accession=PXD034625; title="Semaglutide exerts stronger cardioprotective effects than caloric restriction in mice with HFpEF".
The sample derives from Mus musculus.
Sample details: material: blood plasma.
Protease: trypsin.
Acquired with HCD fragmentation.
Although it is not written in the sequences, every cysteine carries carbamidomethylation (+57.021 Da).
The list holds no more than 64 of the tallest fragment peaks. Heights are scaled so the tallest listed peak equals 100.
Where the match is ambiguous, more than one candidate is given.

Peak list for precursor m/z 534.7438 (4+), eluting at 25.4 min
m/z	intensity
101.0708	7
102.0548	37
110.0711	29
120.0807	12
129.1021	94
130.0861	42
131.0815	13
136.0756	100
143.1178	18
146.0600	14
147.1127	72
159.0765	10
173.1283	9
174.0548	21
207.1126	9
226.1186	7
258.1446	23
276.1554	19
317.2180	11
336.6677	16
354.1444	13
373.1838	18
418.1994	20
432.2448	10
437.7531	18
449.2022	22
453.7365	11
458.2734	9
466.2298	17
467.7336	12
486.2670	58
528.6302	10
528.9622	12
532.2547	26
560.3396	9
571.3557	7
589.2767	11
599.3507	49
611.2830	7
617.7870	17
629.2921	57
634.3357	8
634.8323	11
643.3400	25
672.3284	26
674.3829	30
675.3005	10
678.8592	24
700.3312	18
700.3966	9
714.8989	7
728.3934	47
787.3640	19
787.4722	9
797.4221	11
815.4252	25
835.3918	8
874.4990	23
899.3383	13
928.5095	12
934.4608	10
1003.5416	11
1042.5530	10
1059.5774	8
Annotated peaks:
imm Y: 136.08
y1-H2O: 129.10
y1: 147.11
y4: 629.29
y1-NH3: 130.09
imm E: 102.05
imm H: 110.07
b5: 672.33
b8²⁺: 532.25
y2-H2O: 258.14
y3-NH3: 449.20
b6²⁺: 418.20
y2: 276.16
y6: 787.36
y5: 700.33
b10²⁺: 617.79
y3: 466.23
b5²⁺: 336.67
internal YW[+3.9949]: 354.14
internal SA-CO: 131.08
imm F: 120.08
b7²⁺: 467.73
b9²⁺: 589.28
internal SA: 159.08
b7: 934.46
b11²⁺: 675.30
b6: 835.39
y4-H2O: 611.28
Proposed sequence: KCVFHYVENGDSAYW[+3.9949]EK, 0.90
Molecular formula: C96H134N24O30S | Calculated mass: 2134.9418 Da | Matched intensity: 56% | Backbone bonds with an ion: 12 of 16 | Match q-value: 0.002 | Precursor neutral mass: 2134.946 Da